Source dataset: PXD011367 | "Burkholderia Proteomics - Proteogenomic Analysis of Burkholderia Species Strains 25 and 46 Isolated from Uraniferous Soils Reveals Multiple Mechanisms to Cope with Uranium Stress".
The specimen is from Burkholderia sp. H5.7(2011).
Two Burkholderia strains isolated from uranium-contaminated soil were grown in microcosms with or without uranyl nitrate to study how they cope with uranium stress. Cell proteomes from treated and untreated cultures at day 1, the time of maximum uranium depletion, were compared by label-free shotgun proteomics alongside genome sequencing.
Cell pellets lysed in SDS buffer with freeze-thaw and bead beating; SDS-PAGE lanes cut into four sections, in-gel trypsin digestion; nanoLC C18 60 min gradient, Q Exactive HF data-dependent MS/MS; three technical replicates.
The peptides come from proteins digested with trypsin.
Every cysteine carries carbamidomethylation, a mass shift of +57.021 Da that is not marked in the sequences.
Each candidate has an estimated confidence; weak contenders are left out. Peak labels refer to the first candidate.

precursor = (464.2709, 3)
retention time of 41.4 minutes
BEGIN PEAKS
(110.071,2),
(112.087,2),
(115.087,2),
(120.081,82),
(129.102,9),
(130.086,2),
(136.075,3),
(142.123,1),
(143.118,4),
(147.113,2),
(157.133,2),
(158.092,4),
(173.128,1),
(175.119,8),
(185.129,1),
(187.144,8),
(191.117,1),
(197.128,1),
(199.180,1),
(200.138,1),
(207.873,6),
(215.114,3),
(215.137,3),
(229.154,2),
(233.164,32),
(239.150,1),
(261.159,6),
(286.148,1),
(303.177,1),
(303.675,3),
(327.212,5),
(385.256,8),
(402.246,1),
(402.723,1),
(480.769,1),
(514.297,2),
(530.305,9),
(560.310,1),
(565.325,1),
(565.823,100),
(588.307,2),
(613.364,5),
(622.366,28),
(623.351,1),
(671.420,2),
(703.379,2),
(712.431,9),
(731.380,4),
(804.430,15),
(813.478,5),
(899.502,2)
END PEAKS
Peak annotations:
175.119,y1 +R
303.177,y3 +AG
402.246,y4 +V
560.310,y6 +SA
804.430,y8 +PF
402.723,y8++
480.769,y9++ +R
530.305,y10++ +V
565.823,y11++ +A
622.366,y12++ +L
261.159,b2 +FL
158.092,y1-NH3
215.114,y2-NH3
286.148,y3-NH3
613.364,y12-H2O++
813.478,b7-H2O
233.164,a2
157.133,LA-CO internal
185.129,LA internal
327.212,AVR internal
112.087,imm(R-NH3)
120.081,imm(F)
Ranked matches:
* FLAVRPFSAVAGR (confidence 99%)
Modified residues: none | Chemical formula: C65H103N19O15 | Monoisotopic mass: 1389.7881 Da | Bond coverage: 9 of 12 | Observed mass: 1389.791 Da | Order taken from the database: P6-F7, S8-A9, A11-G12